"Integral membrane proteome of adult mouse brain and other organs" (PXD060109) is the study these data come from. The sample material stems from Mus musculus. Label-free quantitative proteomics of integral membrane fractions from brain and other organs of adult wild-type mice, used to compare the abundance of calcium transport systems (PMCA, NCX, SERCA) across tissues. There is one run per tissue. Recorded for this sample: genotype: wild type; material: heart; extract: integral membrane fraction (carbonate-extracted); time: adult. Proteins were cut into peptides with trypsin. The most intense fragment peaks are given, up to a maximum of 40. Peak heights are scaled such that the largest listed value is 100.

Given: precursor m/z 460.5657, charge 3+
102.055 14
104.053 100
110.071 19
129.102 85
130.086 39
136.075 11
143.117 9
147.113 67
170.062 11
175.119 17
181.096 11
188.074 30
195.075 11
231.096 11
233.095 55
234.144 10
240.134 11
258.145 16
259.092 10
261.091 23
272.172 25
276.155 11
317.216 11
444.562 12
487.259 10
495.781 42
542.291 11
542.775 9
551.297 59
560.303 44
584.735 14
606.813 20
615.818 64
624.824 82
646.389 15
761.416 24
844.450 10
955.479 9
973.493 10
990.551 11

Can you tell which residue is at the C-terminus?
It is lysine (K).

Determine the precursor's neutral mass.
A neutral mass of 1378.675 Da follows from (m/z − 1.00728) × 3.

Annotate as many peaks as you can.
147.113 → y1
276.155 → y2
646.389 → y5
761.416 → y6
990.551 → y8
495.781 → y8++
560.303 → y9++
624.824 → y10++
261.091 → b2
129.102 → y1-H2O
130.086 → y1-NH3
258.145 → y2-H2O
551.297 → y9-H2O++
615.818 → y10-H2O++
233.095 → a2
231.096 → int ET
259.092 → int EE
102.055 → imm(E)
104.053 → imm(M)

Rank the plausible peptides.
{"MEETKDRLTEK": "99%"}